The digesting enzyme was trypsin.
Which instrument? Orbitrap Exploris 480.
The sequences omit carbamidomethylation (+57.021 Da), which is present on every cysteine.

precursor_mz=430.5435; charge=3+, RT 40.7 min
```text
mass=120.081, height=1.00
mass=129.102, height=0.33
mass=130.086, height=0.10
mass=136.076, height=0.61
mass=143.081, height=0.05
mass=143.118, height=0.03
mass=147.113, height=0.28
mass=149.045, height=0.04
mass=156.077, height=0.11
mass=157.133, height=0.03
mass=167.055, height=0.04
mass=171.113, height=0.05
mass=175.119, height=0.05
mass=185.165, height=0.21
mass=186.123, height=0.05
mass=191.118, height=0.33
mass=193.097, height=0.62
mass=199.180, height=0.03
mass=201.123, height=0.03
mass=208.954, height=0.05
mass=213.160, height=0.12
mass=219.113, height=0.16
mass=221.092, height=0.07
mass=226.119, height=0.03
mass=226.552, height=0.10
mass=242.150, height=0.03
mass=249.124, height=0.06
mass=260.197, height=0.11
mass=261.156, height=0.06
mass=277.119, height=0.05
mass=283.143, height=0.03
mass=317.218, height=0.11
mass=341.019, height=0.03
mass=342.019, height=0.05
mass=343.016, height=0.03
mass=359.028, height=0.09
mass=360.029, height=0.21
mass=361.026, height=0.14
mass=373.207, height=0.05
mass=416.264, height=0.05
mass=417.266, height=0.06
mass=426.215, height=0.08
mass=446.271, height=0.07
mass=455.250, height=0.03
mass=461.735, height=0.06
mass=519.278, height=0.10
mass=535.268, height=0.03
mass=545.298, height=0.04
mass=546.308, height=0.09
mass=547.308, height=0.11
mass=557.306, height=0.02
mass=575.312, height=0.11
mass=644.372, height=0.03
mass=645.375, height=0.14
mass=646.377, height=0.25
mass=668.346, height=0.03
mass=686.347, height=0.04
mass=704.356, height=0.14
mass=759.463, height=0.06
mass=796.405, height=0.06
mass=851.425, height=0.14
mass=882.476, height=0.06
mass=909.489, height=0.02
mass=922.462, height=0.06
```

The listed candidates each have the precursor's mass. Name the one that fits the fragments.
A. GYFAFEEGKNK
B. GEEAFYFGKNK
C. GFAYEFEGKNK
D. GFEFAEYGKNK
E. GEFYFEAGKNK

A: GYFAFEEGKNK.

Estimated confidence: 99%
What each peak is: 120.08 -> imm. F; 129.10 -> y1-H2O+; 130.09 -> y1-NH3+; 136.08 -> imm. Y; 147.11 -> y1+; 186.12 -> int. GK; 191.12 -> int. FA-CO; 193.10 -> a2+; 219.11 -> int. FA; 221.09 -> b2+; 249.12 -> int. FE-CO; 261.16 -> y2+; 277.12 -> int. FE; 426.22 -> y7++; 446.27 -> y4+; 461.74 -> y8++; 535.27 -> y9++; 557.31 -> y5-H2O+; 575.31 -> y5+; 686.35 -> y6-H2O+; 704.36 -> y6+; 851.43 -> y7+; 922.46 -> y8+